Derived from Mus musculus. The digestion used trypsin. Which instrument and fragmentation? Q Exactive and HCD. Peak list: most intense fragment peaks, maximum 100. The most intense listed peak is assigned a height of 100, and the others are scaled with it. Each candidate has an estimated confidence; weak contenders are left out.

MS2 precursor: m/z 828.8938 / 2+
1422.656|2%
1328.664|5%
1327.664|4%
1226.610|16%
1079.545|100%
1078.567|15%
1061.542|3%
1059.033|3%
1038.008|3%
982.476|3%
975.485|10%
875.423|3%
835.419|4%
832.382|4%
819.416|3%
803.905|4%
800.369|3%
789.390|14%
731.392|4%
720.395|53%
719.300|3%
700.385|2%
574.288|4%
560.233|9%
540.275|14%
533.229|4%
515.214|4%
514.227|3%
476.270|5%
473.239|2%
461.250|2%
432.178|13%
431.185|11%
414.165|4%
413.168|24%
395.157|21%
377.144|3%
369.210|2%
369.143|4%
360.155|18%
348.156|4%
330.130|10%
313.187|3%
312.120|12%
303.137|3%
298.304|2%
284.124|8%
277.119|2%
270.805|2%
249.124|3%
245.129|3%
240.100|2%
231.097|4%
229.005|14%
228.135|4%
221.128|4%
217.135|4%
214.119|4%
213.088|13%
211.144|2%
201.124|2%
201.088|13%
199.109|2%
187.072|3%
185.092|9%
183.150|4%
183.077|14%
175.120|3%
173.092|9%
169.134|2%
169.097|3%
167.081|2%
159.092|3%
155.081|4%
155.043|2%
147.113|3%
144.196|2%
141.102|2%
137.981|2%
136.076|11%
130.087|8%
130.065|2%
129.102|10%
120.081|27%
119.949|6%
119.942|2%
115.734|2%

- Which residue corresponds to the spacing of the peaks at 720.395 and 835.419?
  Between the peaks lies a gap of 115.024, matching asparagine (N) with deamidation, for which the residue mass is 115.027.

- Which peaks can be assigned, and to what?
  147.113 -> y1 +K, 476.270 -> y4 +DLT, 720.395 -> y6 +PF, 835.419 -> y7 +N[+0.9840], 1079.545 -> y9 +PF, 540.275 -> y9^2, 1226.610 -> y10 +F, 1327.664 -> y11 +T, 201.088 -> b2 +EA, 330.130 -> b3 +E, 129.102 -> y1-H2O, 130.087 -> y1-NH3, 1061.542 -> y9-H2O, 183.077 -> b2-H2O, 312.120 -> b3-H2O, 413.168 -> b4-H2O, 560.233 -> b5-H2O, 173.092 -> a2, 185.092 -> int N[+0.9840]P-CO, 213.088 -> int N[+0.9840]P, 217.135 -> int FP-CO, 221.128 -> int TF-CO, 231.097 -> int ET, 245.129 -> int FP, 249.124 -> int TF, 360.155 -> int PFN[+0.9840], 473.239 -> int PFDL, 574.288 -> int PFDLT, 719.300 -> int PFN[+0.9840]PFD, 120.081 -> imm F, 1328.664 -> y11 iso1

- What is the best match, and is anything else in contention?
  EAETFPFN[+0.9840]PFDLTK, confident

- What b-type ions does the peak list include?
  b2 and b3.

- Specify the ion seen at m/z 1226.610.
  Ion: y10. m/z: 1226.610. Corresponds to the last 10 residues (FPFNPFDLTK), charge 1+.